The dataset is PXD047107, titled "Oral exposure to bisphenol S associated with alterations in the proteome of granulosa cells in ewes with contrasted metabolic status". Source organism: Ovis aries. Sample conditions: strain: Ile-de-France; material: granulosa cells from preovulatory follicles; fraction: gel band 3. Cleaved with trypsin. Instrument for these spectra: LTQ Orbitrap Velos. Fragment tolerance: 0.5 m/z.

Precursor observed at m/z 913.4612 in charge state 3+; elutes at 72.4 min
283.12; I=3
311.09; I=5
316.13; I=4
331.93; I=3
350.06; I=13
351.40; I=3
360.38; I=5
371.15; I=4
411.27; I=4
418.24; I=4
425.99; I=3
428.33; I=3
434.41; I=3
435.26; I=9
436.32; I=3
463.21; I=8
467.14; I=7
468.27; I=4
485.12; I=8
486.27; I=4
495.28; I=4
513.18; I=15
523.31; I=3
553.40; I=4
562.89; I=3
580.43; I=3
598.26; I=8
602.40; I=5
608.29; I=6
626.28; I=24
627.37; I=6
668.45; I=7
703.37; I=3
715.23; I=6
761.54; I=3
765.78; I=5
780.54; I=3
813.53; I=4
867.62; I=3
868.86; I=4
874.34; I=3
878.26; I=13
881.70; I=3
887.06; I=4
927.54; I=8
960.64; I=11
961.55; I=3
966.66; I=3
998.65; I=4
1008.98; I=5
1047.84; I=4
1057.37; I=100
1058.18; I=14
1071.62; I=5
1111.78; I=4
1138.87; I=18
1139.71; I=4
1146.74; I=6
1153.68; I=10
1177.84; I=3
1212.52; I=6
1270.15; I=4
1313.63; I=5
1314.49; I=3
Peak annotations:
ion	m/z
b3	316.13
y3	360.38
a4	435.26
b4	463.21
a5	598.26
y5	602.40
b5-H2O	608.29
b5	626.28
b5 isotope	627.37
y16-H2O++ or y16-NH3++	878.26
y16++	887.06
y9	960.64
y9 isotope	961.55
y20++	1057.37
y21++	1138.87
y11	1146.74
Sequences that fit:
1. ISDFYPGSVNVVWKADGSTINQNVK - 99%
Mods: none; Calculated mass: 2737.3711 Da; Backbone bonds with an ion: 8 of 24; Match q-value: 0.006; From protein: Ig-like domain-containing protein (JEQ12_007521, A0A836CU14); Protein's organism: Ovis aries; Precursor neutral mass: 2737.362 Da; Termini: one end was not made by the enzyme